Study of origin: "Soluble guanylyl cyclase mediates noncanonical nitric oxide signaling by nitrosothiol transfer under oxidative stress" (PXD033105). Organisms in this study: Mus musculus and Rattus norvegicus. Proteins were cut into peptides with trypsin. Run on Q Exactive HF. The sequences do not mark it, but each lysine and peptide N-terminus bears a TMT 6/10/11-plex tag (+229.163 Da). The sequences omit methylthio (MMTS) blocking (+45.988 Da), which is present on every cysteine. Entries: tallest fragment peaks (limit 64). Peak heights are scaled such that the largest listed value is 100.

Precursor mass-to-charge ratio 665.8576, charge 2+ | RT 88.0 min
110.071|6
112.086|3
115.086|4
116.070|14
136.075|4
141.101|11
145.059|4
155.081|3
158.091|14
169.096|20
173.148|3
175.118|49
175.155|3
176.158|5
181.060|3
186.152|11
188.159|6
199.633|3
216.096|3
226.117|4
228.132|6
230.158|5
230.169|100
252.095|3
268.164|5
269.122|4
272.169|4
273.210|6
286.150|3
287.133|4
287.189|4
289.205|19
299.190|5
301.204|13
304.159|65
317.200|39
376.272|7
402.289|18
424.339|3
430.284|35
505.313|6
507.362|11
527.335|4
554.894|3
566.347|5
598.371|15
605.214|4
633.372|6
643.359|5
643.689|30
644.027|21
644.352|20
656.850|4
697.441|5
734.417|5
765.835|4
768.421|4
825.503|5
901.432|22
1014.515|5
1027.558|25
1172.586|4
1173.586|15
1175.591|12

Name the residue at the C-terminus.
It is arginine (R).

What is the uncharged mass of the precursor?
1329.701 Da, from (m/z − 1.00728) × 2.

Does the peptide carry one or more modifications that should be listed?
Negative.

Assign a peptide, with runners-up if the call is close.
SLPAVQSDER (0.99)

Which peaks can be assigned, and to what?
ion	m/z
y1	175.12
y2	304.16
y8	901.43
y9	1014.52
b1	317.20
b2	430.28
b3	527.34
b4	598.37
b5	697.44
b6	825.50
b8	1027.56
y1-NH3	158.09
y2-H2O	286.15
y2-NH3	287.13
a1	289.21
a2	402.29
parent-H2O 2+	656.85
internal PA-CO	141.10
internal PA	169.10
internal QS	216.10
internal VQ	228.13
internal PAV	268.16
imm. R-NH3	112.09
intact tag	230.17

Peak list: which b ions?
b1, b2, b3, b4, b5, b6 and b8.

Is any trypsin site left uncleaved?
Zero.

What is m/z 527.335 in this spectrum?
Identity of m/z 527.335: b3 - the first 3 residues (SLP), charge 1+.

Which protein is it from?
DNA primase large subunit (Prim2, P33610, Mus musculus), residues 236 to 245 (shared; other genes: 1).